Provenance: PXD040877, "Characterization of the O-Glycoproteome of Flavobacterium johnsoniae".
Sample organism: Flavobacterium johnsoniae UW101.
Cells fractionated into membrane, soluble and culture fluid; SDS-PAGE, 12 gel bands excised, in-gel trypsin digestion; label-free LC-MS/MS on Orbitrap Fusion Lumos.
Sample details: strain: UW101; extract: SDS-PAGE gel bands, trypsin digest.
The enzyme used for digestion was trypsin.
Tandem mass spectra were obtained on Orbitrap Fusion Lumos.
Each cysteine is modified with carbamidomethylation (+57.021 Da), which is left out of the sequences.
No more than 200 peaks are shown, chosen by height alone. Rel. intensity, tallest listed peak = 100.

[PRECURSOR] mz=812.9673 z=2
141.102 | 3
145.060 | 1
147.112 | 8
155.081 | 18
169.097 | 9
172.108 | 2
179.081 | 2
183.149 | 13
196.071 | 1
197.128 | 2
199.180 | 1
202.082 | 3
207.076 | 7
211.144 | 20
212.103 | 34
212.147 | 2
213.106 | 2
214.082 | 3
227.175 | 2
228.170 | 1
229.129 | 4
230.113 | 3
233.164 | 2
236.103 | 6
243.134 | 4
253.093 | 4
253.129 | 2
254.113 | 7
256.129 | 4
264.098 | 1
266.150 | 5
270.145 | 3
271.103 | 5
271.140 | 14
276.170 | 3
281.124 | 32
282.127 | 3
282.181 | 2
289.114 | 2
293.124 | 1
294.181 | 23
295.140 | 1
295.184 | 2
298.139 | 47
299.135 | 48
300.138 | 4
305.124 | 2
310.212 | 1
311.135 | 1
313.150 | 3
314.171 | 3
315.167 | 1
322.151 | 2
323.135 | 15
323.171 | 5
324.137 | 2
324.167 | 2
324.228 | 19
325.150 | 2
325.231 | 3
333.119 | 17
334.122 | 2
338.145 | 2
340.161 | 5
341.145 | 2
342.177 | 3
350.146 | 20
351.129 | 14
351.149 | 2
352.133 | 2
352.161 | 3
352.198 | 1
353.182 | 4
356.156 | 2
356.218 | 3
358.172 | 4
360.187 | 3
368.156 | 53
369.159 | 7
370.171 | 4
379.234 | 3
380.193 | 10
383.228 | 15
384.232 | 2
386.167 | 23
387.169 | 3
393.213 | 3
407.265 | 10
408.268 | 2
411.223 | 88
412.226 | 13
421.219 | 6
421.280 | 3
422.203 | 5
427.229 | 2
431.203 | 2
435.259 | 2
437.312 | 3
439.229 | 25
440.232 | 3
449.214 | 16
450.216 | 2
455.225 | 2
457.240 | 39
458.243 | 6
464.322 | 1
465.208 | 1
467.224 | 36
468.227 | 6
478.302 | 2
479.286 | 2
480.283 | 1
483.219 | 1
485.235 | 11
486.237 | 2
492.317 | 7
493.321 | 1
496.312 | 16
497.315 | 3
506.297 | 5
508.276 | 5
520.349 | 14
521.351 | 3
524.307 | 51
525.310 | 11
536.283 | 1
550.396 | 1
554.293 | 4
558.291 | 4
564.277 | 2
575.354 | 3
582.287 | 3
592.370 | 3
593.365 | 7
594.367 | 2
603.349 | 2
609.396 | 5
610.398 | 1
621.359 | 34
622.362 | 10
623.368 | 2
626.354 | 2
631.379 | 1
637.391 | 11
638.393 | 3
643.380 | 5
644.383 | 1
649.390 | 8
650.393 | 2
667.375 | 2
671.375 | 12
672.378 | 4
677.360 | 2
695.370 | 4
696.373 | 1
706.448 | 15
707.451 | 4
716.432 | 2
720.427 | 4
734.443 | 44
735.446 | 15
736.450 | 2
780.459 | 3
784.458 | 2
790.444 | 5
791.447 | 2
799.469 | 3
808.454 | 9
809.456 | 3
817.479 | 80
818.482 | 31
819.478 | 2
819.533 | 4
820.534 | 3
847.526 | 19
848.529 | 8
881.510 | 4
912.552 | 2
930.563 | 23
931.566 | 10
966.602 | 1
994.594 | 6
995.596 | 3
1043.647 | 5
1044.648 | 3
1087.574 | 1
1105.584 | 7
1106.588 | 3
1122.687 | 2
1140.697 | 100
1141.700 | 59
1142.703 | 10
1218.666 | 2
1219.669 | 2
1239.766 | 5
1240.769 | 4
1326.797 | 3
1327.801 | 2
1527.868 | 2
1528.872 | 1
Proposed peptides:
- PGGSSVPILPAELIFK 0.99
Molecular formula: C77H125N17O21; Matched intensity: 70%; Source protein: NADH-quinone oxidoreductase subunit F (nuoF, A5FKK2); Termini: one end was not made by the enzyme
Ions assigned: y1 = 147.11 | y2 = 294.18 | y3 = 407.27 | y4 = 520.35 | y5 = 649.39 | y6 = 720.43 | y7 = 817.48 | y8 = 930.56 | y9 = 1043.65 | y10 = 1140.70 | y11 = 1239.77 | y12 = 1326.80 | y15 = 1527.87 | b2 = 155.08 | b3 = 212.10 | b4 = 299.14 | b5 = 386.17 | b6 = 485.24 | b7 = 582.29 | b8 = 695.37 | b9 = 808.45 | b12 = 1105.58 | b13 = 1218.67 | y2-18 = 276.17 | y5-18 = 631.38 | y7-18 = 799.47 | y8-18 = 912.55 | y10-18 = 1122.69 | b4-18 = 281.12 | b5-18 = 368.16 | b6-18 = 467.22 | b7-18 = 564.28 | b8-18 = 677.36 | b9-18 = 790.44 | b12-18 = 1087.57 | a4 = 271.14 | a5 = 358.17 | a6 = 457.24 | a7 = 554.29 | a8 = 667.38 | a9 = 780.46 | int(PA-28) = 141.10 | int(GS) = 145.06 | int(PA) = 169.10 | int(PI-28) = 183.15 | int(VP) = 197.13 | int(IL-28) = 199.18 | int(GGS) = 202.08 | int(PI) = 211.14 | int(IL) = 227.18 | int(EL) = 243.13 | int(LPA) = 282.18 | int(GGSS) = 289.11 | int(PAE) = 298.14 | int(VPI) = 310.21 | int(AEL) = 314.17 | int(PIL) = 324.23 | int(ELI) = 356.22 | int(LPAE) = 411.22 | int(PILP) = 421.28 | int(PILPA) = 492.32 | int(PAELI) = 524.31 | int(PILPAE) = 621.36 | int(PAELIF) = 671.38 | int(PI) isotope = 212.15 | b3 isotope = 213.11 | b4-18 isotope = 282.13 | y2 isotope = 295.18 | b4 isotope = 300.14 | int(PIL) isotope = 325.23 | b5-18 isotope = 369.16 | b5 isotope = 387.17 | y3 isotope = 408.27 | int(LPAE) isotope = 412.23 | a6 isotope = 458.24 | b6-18 isotope = 468.23 | b6 isotope = 486.24 | int(PILPA) isotope = 493.32 | y4 isotope = 521.35 | int(PAELI) isotope = 525.31 | int(PILPAE) isotope = 622.36 | int(PILPAE) 2nd isotope = 623.37 | y5 isotope = 650.39 | int(PAELIF) isotope = 672.38 | b8 isotope = 696.37 | b9-18 isotope = 791.45 | b9 isotope = 809.46 | y7 isotope = 818.48 | y7 2nd isotope = 819.48 | y8 isotope = 931.57 | y9 isotope = 1044.65 | b12 isotope = 1106.59 | y10 isotope = 1141.70 | y10 2nd isotope = 1142.70 | b13 isotope = 1219.67 | y11 isotope = 1240.77 | y12 isotope = 1327.80 | y15 isotope = 1528.87